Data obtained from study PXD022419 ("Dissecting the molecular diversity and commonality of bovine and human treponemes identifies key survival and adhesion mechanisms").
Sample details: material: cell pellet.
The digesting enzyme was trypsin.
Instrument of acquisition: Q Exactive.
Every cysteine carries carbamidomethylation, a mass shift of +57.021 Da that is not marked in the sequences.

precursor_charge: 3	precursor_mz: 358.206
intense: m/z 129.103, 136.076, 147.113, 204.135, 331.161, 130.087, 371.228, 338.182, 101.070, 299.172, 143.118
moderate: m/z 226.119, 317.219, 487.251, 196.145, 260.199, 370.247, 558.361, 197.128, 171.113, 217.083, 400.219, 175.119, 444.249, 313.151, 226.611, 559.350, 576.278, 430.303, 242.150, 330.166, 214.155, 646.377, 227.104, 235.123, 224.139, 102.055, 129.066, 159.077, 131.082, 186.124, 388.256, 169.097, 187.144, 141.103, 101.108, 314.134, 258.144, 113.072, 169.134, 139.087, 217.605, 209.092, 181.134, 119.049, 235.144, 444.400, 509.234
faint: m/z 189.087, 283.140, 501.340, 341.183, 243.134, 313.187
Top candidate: KDSPSGIQIK
Estimated probability: 0.99
PTMs: none
Formula: C46H81N13O16
Matched intensity: 42%
Bonds covered: 6 of 9
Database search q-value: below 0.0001
Observed mass: 1071.596 Da
Order not fixed by the main ion series: K1-S3, P4-S5
Assignments: 147.113 [y(1)] | 260.199 [y(2)] | 388.256 [y(3)] | 501.340 [y(4)] | 558.361 [y(5)] | 331.161 [b(3)] | 129.103 [y(1)-H2O] | 130.087 [y(1)-NH3] | 370.247 [y(3)-H2O] | 371.228 [y(3)-NH3] | 226.119 [b(2)-H2O] | 227.104 [b(2)-NH3] | 313.151 [b(3)-H2O] | 314.134 [b(3)-NH3] | 101.108 [a(1)] | 258.144 [int. SGI] | 299.172 [int. GIQ] | 101.070 [immonium Q]